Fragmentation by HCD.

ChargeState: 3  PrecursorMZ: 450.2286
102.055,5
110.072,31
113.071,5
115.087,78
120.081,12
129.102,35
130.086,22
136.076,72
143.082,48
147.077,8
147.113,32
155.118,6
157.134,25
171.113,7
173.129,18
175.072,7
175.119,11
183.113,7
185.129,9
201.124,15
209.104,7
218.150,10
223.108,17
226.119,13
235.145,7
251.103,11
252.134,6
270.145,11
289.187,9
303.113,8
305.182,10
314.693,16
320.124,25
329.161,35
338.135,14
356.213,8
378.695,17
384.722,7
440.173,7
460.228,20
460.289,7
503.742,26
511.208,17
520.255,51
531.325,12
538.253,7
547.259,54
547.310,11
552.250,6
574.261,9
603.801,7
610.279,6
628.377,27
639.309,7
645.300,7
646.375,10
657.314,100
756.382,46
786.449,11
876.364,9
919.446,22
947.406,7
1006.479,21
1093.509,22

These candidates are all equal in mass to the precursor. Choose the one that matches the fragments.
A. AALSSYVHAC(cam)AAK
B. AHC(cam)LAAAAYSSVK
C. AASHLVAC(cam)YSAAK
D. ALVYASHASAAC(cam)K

A

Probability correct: 99%
Marked peaks: y1 at 147.113; y2 at 218.150; y3 at 289.187; y5 at 520.255; y6 at 657.314; y6^2 at 329.161; y7 at 756.382; y7^2 at 378.695; y8 at 919.446; y8^2 at 460.228; y9 at 1006.479; y9^2 at 503.742; y10 at 1093.509; y10^2 at 547.259; y11^2 at 603.801; b2 at 143.082; y1-H2O at 129.102; y1-NH3 at 130.086; y2-NH3 at 201.124; y10-H2O^2 at 538.253; a2 at 115.087; int(SS-CO) at 147.077; int(AL-CO) at 157.134; int(SS) at 175.072; int(AL) at 185.129; int(HA) at 209.104; int(SY-CO) at 223.108; int(SY) at 251.103; int(AC(cam)A) at 303.113; int(SSY-H2O) at 320.124; int(SSY) at 338.135; int(HAC(cam)A) at 440.173; imm. H at 110.072; imm. Y at 136.076